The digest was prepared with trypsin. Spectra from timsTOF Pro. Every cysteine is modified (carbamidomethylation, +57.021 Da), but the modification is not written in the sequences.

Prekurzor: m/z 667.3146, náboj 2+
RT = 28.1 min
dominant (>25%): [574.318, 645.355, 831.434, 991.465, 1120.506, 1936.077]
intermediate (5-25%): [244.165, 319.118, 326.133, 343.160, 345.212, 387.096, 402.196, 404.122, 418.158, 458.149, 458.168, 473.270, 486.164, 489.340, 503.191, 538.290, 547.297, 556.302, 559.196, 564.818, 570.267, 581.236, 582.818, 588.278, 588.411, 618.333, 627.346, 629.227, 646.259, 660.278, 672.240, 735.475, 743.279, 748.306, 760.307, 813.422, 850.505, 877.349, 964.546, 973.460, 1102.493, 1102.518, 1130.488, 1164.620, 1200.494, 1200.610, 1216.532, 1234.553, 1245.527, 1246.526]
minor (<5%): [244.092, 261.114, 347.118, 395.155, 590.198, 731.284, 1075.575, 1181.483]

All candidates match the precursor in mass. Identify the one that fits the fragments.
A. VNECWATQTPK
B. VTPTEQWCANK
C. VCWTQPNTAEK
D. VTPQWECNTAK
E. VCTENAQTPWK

Final answer: A, VNECWATQTPK. b and y ions matched: 12 for A, 1 for B, 1 for C, 1 for D and 2 for E.

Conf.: firm
Labelled peaks:
- 244.092: internal NE
- 244.165: y2
- 326.133: b3-NH3
- 343.160: b3
- 345.212: y3
- 347.118: internal CW
- 402.196: internal ATQT
- 404.122: internal NEC
- 473.270: y4
- 486.164: b4-NH3
- 503.191: b4
- 556.302: y5-H2O
- 574.318: y5
- 590.198: internal NECW
- 627.346: y6-H2O
- 645.355: y6
- 672.240: b5-NH3
- 743.279: b6-NH3
- 760.307: b6
- 813.422: y7-H2O
- 831.434: y7
- 973.460: y8-H2O
- 991.465: y8
- 1102.493: y9-H2O
- 1120.506: y9
- 1216.532: y10-H2O
- 1234.553: y10